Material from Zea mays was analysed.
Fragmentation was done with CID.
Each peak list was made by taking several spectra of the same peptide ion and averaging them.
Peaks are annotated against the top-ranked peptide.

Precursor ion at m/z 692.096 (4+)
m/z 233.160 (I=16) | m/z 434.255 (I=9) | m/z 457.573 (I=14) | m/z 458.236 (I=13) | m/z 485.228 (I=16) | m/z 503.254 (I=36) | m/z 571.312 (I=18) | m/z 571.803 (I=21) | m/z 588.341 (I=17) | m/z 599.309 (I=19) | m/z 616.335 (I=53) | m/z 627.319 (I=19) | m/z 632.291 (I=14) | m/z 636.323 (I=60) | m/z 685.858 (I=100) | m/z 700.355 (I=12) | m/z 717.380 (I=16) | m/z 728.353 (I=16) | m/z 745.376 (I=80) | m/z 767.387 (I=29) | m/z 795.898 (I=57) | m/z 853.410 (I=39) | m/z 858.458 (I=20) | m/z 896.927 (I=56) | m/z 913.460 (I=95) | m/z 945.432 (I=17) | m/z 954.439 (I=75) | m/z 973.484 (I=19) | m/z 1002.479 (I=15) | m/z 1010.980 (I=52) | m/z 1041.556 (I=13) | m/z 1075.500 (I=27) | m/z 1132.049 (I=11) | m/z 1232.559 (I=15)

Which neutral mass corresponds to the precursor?
The expression (m/z − 1.00728) × 4 evaluates to 2764.355 Da.

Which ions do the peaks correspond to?
434.255	y4
571.312	y5 +H
913.460	y9
1041.556	y10 +K
571.803	y11^2+ +T
636.323	y12^2+ +E
685.858	y13^2+ +V
457.573	y13^3+
767.387	y14^2+ +Y
795.898	y15^2+ +G
853.410	y16^2+ +D
896.927	y17^2+ +S
954.439	y18^2+ +D
1010.980	y19^2+ +L
1075.500	y20^2+ +E
1132.049	y21^2+ +L
503.254	b5
616.335	b6 +L
745.376	b7 +E
858.458	b8 +L
973.484	b9 +D
1232.559	b12 +SDG
627.319	y12-H2O^2+
945.432	y18-H2O^2+
599.309	b6-NH3
728.353	b7-NH3
233.160	a2
588.341	a6
717.380	a7

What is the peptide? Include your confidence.
FLGGQLELDSDGYVETKPGSTHTSVK
Conf.: 99%
Next best: none found